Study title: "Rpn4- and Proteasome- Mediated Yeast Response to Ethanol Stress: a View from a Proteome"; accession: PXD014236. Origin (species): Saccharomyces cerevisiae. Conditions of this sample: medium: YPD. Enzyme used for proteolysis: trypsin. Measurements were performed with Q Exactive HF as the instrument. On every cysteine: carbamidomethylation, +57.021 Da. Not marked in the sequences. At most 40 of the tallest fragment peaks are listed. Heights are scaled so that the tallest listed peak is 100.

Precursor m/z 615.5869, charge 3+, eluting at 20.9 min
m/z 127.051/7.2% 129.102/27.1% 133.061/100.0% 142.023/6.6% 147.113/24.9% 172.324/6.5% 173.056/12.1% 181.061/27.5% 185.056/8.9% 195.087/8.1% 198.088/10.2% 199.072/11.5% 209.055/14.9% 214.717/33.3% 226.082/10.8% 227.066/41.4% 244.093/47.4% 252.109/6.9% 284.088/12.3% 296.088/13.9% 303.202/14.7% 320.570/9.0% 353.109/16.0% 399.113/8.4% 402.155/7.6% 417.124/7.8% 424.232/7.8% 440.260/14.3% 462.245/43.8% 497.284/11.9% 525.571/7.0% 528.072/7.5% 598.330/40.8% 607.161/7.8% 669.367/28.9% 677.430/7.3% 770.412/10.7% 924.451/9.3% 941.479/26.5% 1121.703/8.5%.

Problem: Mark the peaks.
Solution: y(1) (147.113); y(3) (303.202); y(4) (440.260); y(5) (497.284); y(6) (598.330); y(7) (669.367); y(8) (770.412); y(10) (941.479); b(2) (244.093); y(1)-H2O (129.102); y(10)-NH3 (924.451); b(2)-H2O (226.082); b(2)-NH3 (227.066); internal GD (173.056); internal GH (195.087); internal GHG (252.109); internal EGDD (417.124)

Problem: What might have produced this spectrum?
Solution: DQEGDDEDGNTATGHGVK
Probability: 0.99
Other contenders: none

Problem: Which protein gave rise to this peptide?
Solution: Chromatin structure-remodeling complex protein RSC8 (RSC8, P43609), residues 512 to 529.